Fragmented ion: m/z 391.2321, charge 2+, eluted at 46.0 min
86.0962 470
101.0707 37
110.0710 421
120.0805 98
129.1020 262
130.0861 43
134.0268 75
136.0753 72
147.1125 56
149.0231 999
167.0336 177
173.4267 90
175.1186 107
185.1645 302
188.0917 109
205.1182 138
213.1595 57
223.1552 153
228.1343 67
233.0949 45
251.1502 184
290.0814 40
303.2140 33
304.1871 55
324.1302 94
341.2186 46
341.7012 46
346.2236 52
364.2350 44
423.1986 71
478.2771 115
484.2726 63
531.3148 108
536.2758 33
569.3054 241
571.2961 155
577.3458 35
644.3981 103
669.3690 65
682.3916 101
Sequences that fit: {"IVADHVK": "70%"}
Peak identities: 147.11 y1; 569.31 y5; 213.16 b2; 536.28 b5; 129.10 y1-H2O; 130.09 y1-NH3; 185.16 a2; 324.13 int ADH; 423.20 int VADH; 86.10 imm. L/I; 110.07 imm. H

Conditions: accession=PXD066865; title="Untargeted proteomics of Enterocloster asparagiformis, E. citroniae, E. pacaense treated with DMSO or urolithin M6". Cleaved with trypsin. The peptides were measured on Orbitrap Fusion.